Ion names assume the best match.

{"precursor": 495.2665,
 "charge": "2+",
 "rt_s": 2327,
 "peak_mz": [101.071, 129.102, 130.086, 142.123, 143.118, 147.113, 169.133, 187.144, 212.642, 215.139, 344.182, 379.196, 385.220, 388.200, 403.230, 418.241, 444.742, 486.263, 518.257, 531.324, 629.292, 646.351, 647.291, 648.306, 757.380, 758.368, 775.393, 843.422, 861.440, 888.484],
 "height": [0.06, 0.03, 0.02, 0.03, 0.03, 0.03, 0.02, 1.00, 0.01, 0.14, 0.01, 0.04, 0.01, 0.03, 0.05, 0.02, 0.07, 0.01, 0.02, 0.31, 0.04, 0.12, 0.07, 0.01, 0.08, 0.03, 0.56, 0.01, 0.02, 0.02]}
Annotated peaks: 147.113 = y1+, 418.241 = y3+, 531.324 = y4+, 646.351 = y5+, 775.393 = y6+, 388.200 = y6++, 888.484 = y7+, 444.742 = y7++, 215.139 = b2+, 344.182 = b3+, 843.422 = b7+, 129.102 = y1-H2O+, 130.086 = y1-NH3+, 757.380 = y6-H2O+, 758.368 = y6-NH3+, 379.196 = y6-H2O++, 187.144 = a2+, 486.263 = prec-H2O++, 385.220 = int DLR
Match: TIEDLRDK [high]
PTMs: none; Calculated monoisotopic mass: 988.5189 Da; Backbone bonds with an ion: 6 of 7; From protein: Keratin, type I cytoskeletal 19 (Krt19, P19001); Taxon: Mus musculus; Stretches of unproven order: R6-D7

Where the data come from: Sampled organism(s): Mus musculus. Digest: trypsin.